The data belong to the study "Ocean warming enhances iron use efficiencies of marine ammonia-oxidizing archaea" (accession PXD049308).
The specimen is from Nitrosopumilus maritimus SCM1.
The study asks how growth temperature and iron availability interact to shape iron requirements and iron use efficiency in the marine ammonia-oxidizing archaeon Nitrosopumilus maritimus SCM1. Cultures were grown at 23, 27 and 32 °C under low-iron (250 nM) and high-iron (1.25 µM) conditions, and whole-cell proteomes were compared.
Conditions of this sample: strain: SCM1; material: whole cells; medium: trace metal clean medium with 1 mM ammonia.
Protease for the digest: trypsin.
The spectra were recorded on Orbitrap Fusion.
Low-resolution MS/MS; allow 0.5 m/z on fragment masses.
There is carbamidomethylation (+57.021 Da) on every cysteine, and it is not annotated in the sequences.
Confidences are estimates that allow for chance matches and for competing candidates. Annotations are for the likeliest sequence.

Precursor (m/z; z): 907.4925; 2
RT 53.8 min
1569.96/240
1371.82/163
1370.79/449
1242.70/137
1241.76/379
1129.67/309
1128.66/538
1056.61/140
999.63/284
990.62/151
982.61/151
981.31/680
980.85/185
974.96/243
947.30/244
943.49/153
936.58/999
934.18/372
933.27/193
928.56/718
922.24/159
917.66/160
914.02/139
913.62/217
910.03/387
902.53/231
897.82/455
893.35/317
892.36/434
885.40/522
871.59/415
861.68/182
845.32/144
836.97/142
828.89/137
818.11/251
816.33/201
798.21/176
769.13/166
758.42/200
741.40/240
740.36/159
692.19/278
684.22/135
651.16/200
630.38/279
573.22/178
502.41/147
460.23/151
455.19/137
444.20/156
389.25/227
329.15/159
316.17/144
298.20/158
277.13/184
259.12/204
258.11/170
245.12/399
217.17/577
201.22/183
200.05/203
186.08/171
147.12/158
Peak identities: 147.12 (y1) | 217.17 (a2) | 245.12 (b2) | 258.11 (y2-18) | 259.12 (y2-17) | 298.20 (b3-18) | 316.17 (b3) | 389.25 (y3) | 444.20 (b4) | 502.41 (y4) | 573.22 (b5) | 630.38 (y5) | 758.42 (y6) | 871.59 (y7) | 943.49 (b8) | 982.61 (y8-17) | 999.63 (y8) | 1056.61 (b9) | 1128.66 (y9) | 1129.67 (y9 isotope) | 1241.76 (y10) | 1242.70 (y10 isotope) | 1370.79 (y11) | 1371.82 (y11 isotope) | 1569.96 (y13)
Rank 1: MIAQEIEQLQQILEK
Confidence: confident
Modified residues: none | Chemical formula: C79H136N20O26S | Calculated mass: 1812.9655 Da | Precursor error: +2.7 ppm | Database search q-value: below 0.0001 | Organism: Nitrosopumilus maritimus | Neutral mass: 1812.970 Da | Residues the ladder does not order: M1-I2, L13-E14